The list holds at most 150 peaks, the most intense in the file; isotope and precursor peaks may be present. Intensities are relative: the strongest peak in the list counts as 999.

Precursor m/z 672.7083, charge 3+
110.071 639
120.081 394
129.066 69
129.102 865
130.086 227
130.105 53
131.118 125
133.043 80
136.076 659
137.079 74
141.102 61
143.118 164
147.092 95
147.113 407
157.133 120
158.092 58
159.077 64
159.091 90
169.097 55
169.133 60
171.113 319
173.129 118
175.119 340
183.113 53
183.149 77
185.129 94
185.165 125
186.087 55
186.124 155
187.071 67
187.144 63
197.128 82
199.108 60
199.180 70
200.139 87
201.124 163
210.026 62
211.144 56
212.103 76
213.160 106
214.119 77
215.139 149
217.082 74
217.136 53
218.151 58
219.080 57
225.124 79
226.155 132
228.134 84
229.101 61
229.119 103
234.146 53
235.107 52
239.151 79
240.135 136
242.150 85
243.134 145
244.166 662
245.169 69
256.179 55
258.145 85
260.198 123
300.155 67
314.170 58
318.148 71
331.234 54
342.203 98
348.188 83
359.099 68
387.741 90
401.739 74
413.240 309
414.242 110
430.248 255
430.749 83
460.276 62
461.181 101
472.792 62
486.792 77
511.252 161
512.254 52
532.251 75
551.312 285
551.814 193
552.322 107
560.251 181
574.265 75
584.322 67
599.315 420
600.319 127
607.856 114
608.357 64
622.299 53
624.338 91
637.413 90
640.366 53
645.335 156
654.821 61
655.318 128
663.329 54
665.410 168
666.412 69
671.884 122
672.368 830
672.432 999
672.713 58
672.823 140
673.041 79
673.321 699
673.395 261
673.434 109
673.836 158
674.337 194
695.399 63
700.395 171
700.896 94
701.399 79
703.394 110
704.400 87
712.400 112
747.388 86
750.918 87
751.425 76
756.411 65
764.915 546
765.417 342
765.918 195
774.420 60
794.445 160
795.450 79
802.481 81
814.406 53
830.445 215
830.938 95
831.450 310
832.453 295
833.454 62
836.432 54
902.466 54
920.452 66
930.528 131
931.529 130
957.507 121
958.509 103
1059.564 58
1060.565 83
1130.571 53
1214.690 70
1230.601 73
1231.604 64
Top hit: VRPAQLHGIEIQGEMIPK, confident
Modifications: none; Monoisotopic mass: 2015.0986 Da; Precursor error: +2.2 ppm; Matched intensity: 34%; Bonds covered: 12 of 17; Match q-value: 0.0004; Neutral mass: 2015.103 Da; Residues the ladder does not order: V1-R2, P3-L6, Q12-G13
Interpreted peaks: 129.10 y1-H2O | 244.17 y2 | 110.07 immonium H | 764.92 b14^2 | 147.11 y1 | 120.08 b2-NH3^2 | 765.42 b14^2 13C | 413.24 int GIEI | 551.31 b10^2 | 430.25 b8^2 | 130.09 y1-NH3 | 830.45 b15^2 | 765.92 b14^2 13C2 | 551.81 b10^2 13C | 700.40 b13^2 | 665.41 b6 | 226.16 y2-H2O | 607.86 b11^2 | 414.24 int GIEI 13C | 700.90 b13^2 13C | 637.41 a6 | 430.75 b8^2 13C | 239.15 b2-NH3 | 701.40 b13^2 13C2 | 673.04 precursor^3 13C | 486.79 b9^2 | 401.74 b7^2 | 1214.69 b11 | 245.17 y2 13C | 666.41 b6 13C | 300.16 int GIE | 756.41 b14-NH3^2 | 608.36 b11^2 13C | 672.71 precursor^3 | 256.18 b2 | 130.11 y1-H2O 13C

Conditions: The proteins underwent trypsin digestion. Spectra were acquired by HCD fragmentation; the instrument was Orbitrap Exploris 480.